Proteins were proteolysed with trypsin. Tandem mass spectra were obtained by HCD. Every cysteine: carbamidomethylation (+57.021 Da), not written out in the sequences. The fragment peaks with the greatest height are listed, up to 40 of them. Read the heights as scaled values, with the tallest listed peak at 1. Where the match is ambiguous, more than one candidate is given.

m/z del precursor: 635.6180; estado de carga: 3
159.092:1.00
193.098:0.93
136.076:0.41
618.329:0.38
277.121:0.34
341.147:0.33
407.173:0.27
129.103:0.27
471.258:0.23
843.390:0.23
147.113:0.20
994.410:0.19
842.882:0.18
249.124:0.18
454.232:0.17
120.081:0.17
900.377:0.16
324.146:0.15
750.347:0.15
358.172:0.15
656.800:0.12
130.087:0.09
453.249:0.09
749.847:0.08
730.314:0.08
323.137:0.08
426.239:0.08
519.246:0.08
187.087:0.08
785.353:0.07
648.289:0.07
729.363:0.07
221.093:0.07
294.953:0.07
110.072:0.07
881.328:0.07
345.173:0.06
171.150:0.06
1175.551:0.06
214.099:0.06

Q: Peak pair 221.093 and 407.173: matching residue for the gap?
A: A gap of 186.080 fits tryptophan (W), residue mass 186.079.

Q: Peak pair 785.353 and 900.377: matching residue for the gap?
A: With a residue mass of 115.027, aspartate (D) matches the gap of 115.024.

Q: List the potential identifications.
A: GYWWHFKDHEEQDK [99%]

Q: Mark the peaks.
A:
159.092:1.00 immonium W
193.098:0.93 a2
136.076:0.41 immonium Y
618.329:0.38 n/a
277.121:0.34 n/a
341.147:0.33 n/a
407.173:0.27 b3
129.103:0.27 y1-H2O
471.258:0.23 n/a
843.390:0.23 y12++ isotope
147.113:0.20 y1
994.410:0.19 n/a
842.882:0.18 y12++
249.124:0.18 n/a
454.232:0.17 n/a
120.081:0.17 immonium F
900.377:0.16 y7
324.146:0.15 internal WH
750.347:0.15 n/a
358.172:0.15 n/a
656.800:0.12 y10++
130.087:0.09 y1-NH3
453.249:0.09 n/a
749.847:0.08 y11++
730.314:0.08 b5
323.137:0.08 n/a
426.239:0.08 n/a
519.246:0.08 y4
187.087:0.08 y3-NH3++
785.353:0.07 y6
648.289:0.07 y5
729.363:0.07 n/a
221.093:0.07 b2
294.953:0.07 n/a
110.072:0.07 immonium H
881.328:0.07 n/a
345.173:0.06 n/a
171.150:0.06 n/a
1175.551:0.06 y9
214.099:0.06 n/a